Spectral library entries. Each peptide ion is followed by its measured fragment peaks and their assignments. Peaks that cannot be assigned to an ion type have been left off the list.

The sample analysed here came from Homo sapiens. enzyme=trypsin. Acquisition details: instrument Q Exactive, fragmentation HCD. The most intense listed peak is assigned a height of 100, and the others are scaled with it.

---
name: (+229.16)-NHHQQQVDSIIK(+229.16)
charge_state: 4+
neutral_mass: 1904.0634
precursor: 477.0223
peak_mz: [230.170, 245.183, 257.124, 266.124, 292.154, 309.670, 334.840, 344.213, 359.249, 365.183, 373.698, 376.275, 385.182, 428.721, 429.213, 437.727, 453.277, 464.245, 481.272, 489.359, 492.751, 493.243, 501.756, 522.239, 542.779, 551.291, 590.336, 599.799, 600.289, 602.445, 608.803, 618.330, 643.314, 652.322, 689.475, 746.389, 874.443]
h: [39, 3, 6, 3, 3, 6, 3, 10, 4, 3, 27, 100, 1, 1, 5, 44, 11, 2, 26, 84, 2, 10, 42, 2, 1, 12, 8, 1, 5, 2, 18, 21, 11, 4, 3, 14, 5]
assignment: ["tag ion", "y(2)^2", "internal QQ", "internal HQ", "b(5)^3", "b(3)^2", "b(6)^3", "b(1)", "y(1)-NH3", "b(4)-NH3^2", "b(4)^2", "y(1)", "internal QQQ", "b(5)-H2O^2", "b(5)-NH3^2", "b(5)^2", "a(2)", "b(2)-NH3", "b(2)", "y(2)", "b(6)-H2O^2", "b(6)-NH3^2", "b(6)^2", "internal HQQQ", "b(7)-NH3^2", "b(7)^2", "a(3)", "b(8)-H2O^2", "b(8)-NH3^2", "y(3)", "b(8)^2", "b(3)", "b(9)-H2O^2", "b(9)^2", "y(4)", "b(4)", "b(5)"]
Estimated probability: 99%

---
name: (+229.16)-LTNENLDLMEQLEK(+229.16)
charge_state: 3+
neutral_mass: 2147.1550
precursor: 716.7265
peak_mz: [201.124, 216.098, 228.135, 229.119, 230.171, 233.096, 240.098, 258.109, 261.090, 315.260, 343.255, 359.249, 364.729, 376.277, 389.149, 426.292, 444.303, 487.310, 505.320, 558.347, 618.405, 659.396, 687.390, 728.448, 729.436, 746.463, 773.436, 784.410, 801.433, 857.497, 875.504, 886.522, 914.518, 1006.546, 1012.519, 1029.544, 1114.633, 1142.628, 1273.663, 1402.713]
h: [4, 5, 6, 7, 76, 5, 10, 5, 9, 11, 30, 3, 5, 91, 4, 3, 12, 10, 70, 21, 44, 8, 30, 6, 13, 16, 4, 5, 45, 4, 16, 5, 8, 7, 8, 100, 4, 21, 4, 3]
assignment: ["internal LD-CO", "internal TN", "internal NL", "internal LD", "tag ion", "internal ME-CO", "internal EQ-H2O", "internal EQ", "internal ME", "a(1)", "b(1)", "y(1)-NH3", "y(4)-H2O^2", "y(1)", "internal MEQ", "b(2)-H2O", "b(2)", "y(2)-H2O", "y(2)", "b(3)", "y(3)", "a(4)", "b(4)", "y(4)-H2O", "y(4)-NH3", "y(4)", "a(5)", "b(5)-NH3", "b(5)", "y(5)-H2O", "y(5)", "a(6)", "b(6)", "y(6)", "b(7)-NH3", "b(7)", "a(8)", "b(8)", "b(9)", "b(10)"]
Estimated probability: 99%